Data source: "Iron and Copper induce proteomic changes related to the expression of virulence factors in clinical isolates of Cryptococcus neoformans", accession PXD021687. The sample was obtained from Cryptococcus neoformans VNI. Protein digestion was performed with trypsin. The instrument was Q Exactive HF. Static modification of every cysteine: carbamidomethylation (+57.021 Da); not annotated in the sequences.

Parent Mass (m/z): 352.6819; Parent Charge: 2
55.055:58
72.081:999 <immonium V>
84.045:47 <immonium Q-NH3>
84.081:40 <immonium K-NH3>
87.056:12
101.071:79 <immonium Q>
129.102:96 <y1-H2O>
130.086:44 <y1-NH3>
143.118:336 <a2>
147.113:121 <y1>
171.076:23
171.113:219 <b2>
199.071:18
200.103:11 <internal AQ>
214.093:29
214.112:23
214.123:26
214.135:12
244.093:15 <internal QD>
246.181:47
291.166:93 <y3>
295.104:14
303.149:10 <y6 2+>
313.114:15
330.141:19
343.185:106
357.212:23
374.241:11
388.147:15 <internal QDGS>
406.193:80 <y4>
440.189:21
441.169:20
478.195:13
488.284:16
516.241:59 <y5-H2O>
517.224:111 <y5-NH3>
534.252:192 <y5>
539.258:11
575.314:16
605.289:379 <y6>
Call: VAQDGSK (99%)
Mods: none
Elemental formula: C28H49N9O12
Theoretical neutral mass: 703.3501 Da
Mass error: -1.2 ppm
Cleavages seen: 5 of 6
Organism: Cryptococcus neoformans
Residues the ladder does not order: G5-S6